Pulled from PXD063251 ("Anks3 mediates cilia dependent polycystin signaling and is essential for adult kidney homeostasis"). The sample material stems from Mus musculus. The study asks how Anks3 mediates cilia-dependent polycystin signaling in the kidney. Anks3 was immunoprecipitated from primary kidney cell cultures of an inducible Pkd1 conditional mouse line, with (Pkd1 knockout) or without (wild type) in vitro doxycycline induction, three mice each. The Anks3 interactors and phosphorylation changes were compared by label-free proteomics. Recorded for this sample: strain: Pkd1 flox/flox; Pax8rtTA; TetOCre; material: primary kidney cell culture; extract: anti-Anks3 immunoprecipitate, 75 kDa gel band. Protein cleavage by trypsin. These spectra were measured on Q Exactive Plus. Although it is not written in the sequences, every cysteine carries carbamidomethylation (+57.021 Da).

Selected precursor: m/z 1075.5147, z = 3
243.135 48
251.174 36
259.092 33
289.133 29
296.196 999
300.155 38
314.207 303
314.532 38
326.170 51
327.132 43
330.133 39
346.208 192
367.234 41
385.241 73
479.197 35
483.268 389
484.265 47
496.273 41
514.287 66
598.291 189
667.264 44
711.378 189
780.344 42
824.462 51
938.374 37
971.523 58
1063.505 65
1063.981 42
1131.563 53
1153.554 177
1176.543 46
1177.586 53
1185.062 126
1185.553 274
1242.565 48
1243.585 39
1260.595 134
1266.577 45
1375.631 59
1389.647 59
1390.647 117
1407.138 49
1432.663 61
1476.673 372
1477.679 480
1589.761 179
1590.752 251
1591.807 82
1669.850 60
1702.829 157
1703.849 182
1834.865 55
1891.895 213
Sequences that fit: {"VTLVAEENPFSM[Oxidation]GMLLSEECFILDHGAAK": 0.70, "VTLVAEENPFSMGM[Oxidation]LLSEECFILDHGAAK": 0.25}
Protein match: Scinderin (Scin, Q60604)
Location: 263-291
Species: Mus musculus
Annotated peaks, taking the likeliest candidate:
259.092  internal EE
296.196  b3-H2O
300.155  internal VAE
314.207  b3
346.208  y4
385.241  internal TLVA
479.197  internal PFSM[Oxidation]
483.268  y5
598.291  y6
711.378  y7
824.462  y8
971.523  y9
1131.563  y10
1176.543  y21-NH3²⁺
1185.062  y21²⁺
1185.553  y21²⁺ isotope
1243.585  y11-NH3
1260.595  y11
1389.647  y12
1476.673  y13
1477.679  y13 isotope
1589.761  y14
1590.752  y14 isotope
1702.829  y15